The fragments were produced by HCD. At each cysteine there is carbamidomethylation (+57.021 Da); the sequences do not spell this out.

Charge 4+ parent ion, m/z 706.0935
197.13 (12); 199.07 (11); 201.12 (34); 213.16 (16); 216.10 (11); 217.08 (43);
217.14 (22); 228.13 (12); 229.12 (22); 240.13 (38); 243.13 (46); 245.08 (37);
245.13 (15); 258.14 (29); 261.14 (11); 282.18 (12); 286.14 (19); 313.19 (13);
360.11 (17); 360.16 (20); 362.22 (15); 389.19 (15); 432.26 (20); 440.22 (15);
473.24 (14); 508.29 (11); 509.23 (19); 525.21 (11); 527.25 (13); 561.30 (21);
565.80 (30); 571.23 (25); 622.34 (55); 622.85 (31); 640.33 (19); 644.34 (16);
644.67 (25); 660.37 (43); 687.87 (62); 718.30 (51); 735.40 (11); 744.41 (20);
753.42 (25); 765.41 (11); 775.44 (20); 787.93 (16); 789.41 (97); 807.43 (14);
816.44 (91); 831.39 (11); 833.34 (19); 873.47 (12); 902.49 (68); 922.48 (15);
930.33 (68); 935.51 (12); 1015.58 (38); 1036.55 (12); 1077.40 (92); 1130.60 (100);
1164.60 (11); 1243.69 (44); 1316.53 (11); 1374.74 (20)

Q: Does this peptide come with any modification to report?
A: No, none.

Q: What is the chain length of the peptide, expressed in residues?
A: Number of residues: 24.

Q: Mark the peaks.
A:
int. SL 201.12
a2 217.08
int. LM-CO 217.14
int. ID 229.12
int. EK-H2O 240.13
int. IE 243.13
b2 245.08
int. LM 245.13
int. EK 258.14
b3 360.11
int. MID 360.16
int. GSLM 389.19
y3 432.26
int. LMID 473.24
y8(2+) 508.29
y4 561.30
y9(2+) 565.80
int. PDKDD 571.23
y5 660.37
y11(2+) 687.87
int. PDKDDF 718.30
y12(2+) 744.41
y13(2+) 787.93
y6 789.41
y14-H2O(2+) 807.43
y14(2+) 816.44
y7 902.49
b8 930.33
y8 1015.58
b9 1077.40
y9 1130.60
y10 1243.69
b12-H2O 1316.53

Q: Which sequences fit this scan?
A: DEDPDKDDFLGSLMIDLIEVEKER [0.99]

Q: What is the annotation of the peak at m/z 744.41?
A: That's y12(2+) at m/z 744.41, in other words the last 12 residues (LMIDLIEVEKER), charge 2+.

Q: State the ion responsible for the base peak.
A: The ion observed at m/z 1130.60 is y9. It represents the last 9 residues (DLIEVEKER), charge 1+.

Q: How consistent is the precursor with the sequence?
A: A theoretical m/z of 706.0917 puts the error at +2.6 ppm.